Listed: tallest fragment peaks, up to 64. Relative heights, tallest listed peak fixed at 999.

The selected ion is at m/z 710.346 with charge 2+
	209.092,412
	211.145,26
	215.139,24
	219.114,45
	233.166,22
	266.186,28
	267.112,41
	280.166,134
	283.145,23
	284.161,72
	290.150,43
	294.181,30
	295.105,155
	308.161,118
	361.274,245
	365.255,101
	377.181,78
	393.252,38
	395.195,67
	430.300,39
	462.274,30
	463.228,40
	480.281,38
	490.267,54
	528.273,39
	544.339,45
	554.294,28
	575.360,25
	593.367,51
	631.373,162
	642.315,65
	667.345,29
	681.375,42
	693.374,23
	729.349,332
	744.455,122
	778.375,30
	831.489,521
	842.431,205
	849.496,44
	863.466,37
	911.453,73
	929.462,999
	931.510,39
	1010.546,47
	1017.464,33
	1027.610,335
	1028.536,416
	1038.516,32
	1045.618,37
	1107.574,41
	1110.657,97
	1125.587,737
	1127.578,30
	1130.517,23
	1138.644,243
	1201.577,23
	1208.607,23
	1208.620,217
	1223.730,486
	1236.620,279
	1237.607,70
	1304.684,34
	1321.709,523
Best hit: LT(ph)PVSLSNS(ph)PIK(+4)
P(correct): 0.99
PTMs: phosphorylation on T2, phosphorylation on S9 and a SILAC label on K12
Theoretical neutral mass: 1418.6761 Da
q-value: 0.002
Source protein: Transcriptional regulator ATRX (ATRX, P46100)
Protein positions: 590-601
Observed mass: 1418.677 Da
Fragment assignments: PI internal at 211.145; a2+ at 267.112; PVS internal at 284.161; b3-H3PO4+ at 294.181; b2+ at 295.105; y3+ at 361.274; b4-H3PO4+ at 393.252; y4-H3PO4+ at 430.300; b5-H3PO4+ at 480.281; y4+ at 528.273; y5-H3PO4+ at 544.339; y10-H2O++ at 554.294; b6-H3PO4+ at 593.367; y6-H3PO4+ at 631.373; y5+ at 642.315; y6+ at 729.349; y7-H3PO4+ at 744.455; b7+ at 778.375; y8-H3PO4+ at 831.489; y7+ at 842.431; y8-H2O+ at 911.453; y8+ at 929.462; y10-H3PO4+ at 1027.610; y9+ at 1028.536; y10-H2O+ at 1107.574; y10+ at 1125.587; y11-H3PO4+ at 1208.620

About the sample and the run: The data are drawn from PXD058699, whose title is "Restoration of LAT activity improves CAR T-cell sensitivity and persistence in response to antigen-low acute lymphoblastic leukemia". Sample from Homo sapiens. The sample was digested using trypsin. MS/MS acquired on Q Exactive HF-X. Fragment peaks have been charge-reduced to 1+ wherever their charge could be determined.